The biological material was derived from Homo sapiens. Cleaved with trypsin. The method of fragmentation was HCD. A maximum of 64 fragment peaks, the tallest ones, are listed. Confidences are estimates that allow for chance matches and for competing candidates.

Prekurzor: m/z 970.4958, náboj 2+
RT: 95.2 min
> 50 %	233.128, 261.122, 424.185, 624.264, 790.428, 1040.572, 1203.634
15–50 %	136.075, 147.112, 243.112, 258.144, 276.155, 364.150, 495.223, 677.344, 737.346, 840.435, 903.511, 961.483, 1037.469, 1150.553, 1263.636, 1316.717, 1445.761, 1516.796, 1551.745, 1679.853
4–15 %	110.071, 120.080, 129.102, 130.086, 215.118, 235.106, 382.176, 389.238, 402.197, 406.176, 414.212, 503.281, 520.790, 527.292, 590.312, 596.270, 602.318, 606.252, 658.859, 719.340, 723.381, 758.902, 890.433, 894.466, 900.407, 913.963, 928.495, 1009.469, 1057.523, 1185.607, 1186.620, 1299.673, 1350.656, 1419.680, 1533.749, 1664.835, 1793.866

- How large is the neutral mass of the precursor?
  1938.977 Da. Working: subtract the proton mass 1.00728 from the m/z, then multiply by 2.

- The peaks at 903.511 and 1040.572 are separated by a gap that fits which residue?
  Delta = 137.061; match: histidine (H) (residue mass 137.059).

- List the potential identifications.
  [Acetyl]-AFYAELYHIISSNLEK
ID confidence: high, 99%

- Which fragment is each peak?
  147.112 -> y1 | 276.155 -> y2 | 389.238 -> y3 | 503.281 -> y4 | 590.312 -> y5 | 677.344 -> y6 | 790.428 -> y7 | 903.511 -> y8 | 1040.572 -> y9 | 520.790 -> y9 2+ | 1203.634 -> y10 | 602.318 -> y10 2+ | 1316.717 -> y11 | 658.859 -> y11 2+ | 1445.761 -> y12 | 723.381 -> y12 2+ | 1516.796 -> y13 | 758.902 -> y13 2+ | 1679.853 -> y14 | 840.435 -> y14 2+ | 913.963 -> y15 2+ | 261.122 -> b2 | 424.185 -> b3 | 495.223 -> b4 | 624.264 -> b5 | 737.346 -> b6 | 900.407 -> b7 | 1037.469 -> b8 | 1150.553 -> b9 | 1263.636 -> b10 | 1350.656 -> b11 | 1551.745 -> b13 | 1664.835 -> b14 | 1793.866 -> b15 | 129.102 -> y1-H2O | 130.086 -> y1-NH3 | 258.144 -> y2-H2O | 243.112 -> b2-H2O | 406.176 -> b3-H2O | 606.252 -> b5-H2O | 719.340 -> b6-H2O | 1419.680 -> b12-H2O | 233.128 -> a2 | 596.270 -> a5 | 1009.469 -> a8 | 961.483 -> prec-H2O 2+ | 235.106 -> YA internal | 364.150 -> YAE internal | 382.176 -> FYA internal | 402.197 -> ISSN internal | 414.212 -> LYH internal | 527.292 -> LYHI internal | 110.071 -> immonium H | 120.080 -> immonium F | 136.075 -> immonium Y

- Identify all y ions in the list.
  y1, y2, y3, y4, y5, y6, y7, y8, y9, y10, y11, y12, y13, y14 and y15.

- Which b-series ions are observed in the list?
  b2, b3, b4, b5, b6, b7, b8, b9, b10, b11, b13, b14 and b15.

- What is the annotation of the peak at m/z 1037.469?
  m/z 1037.469 represents b8, namely the first 8 residues (AFYAELYH), charge 1+.